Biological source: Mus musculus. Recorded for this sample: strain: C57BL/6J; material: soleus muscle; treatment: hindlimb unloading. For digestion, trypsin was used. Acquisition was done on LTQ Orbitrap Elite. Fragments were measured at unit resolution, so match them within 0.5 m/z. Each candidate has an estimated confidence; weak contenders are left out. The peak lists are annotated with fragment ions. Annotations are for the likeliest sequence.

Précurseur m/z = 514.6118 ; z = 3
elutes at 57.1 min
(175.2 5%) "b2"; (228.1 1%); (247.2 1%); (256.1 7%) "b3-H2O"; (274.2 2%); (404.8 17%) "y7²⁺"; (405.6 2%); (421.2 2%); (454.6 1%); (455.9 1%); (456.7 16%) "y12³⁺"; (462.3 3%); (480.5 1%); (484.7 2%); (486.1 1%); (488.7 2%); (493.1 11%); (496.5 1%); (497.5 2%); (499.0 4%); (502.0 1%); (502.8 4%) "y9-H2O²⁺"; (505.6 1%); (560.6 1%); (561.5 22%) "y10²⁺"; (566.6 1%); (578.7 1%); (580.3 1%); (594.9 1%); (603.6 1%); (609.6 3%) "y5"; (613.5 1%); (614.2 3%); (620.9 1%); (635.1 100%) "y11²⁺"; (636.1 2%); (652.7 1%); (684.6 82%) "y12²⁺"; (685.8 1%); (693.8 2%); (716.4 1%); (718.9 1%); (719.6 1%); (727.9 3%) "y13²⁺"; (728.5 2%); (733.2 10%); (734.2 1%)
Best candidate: SSVFVVDAKESFVK - 99%
PTMs: none; Calculated mass: 1540.8137 Da; Precursor error: -0.1 ppm; Explained intensity: 77%; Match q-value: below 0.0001; Source protein: Myosin-1 (Myh1, Q5SX40); Order taken from the database: V5-D7, A8-K9, E10-K14